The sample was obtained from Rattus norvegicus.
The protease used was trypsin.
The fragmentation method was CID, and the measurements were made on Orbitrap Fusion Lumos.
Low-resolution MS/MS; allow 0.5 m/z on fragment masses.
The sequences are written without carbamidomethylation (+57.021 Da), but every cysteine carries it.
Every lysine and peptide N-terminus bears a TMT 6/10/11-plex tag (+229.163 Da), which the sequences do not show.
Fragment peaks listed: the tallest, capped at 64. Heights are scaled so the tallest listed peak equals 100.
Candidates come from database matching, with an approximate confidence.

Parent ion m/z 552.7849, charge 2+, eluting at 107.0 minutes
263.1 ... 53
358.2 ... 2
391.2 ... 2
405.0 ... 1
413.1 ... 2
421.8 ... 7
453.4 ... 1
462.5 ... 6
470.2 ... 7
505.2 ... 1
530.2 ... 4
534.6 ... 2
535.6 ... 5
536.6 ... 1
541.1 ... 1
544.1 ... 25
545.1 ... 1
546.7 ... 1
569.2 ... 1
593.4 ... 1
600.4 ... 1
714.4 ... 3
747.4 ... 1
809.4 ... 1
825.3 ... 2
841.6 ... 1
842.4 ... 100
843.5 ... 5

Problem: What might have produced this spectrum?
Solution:
  QAGNNQPF (0.98)

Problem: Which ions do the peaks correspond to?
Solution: 263.1 y2, 391.2 y3, 358.2 b1, 600.4 b4, 714.4 b5, 842.4 b6, 843.5 b6 isotope

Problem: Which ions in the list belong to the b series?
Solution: b1, b4, b5 and b6.

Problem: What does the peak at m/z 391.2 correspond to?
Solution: Peak m/z 391.2 -> y3: the last 3 residues (QPF), charge 1+.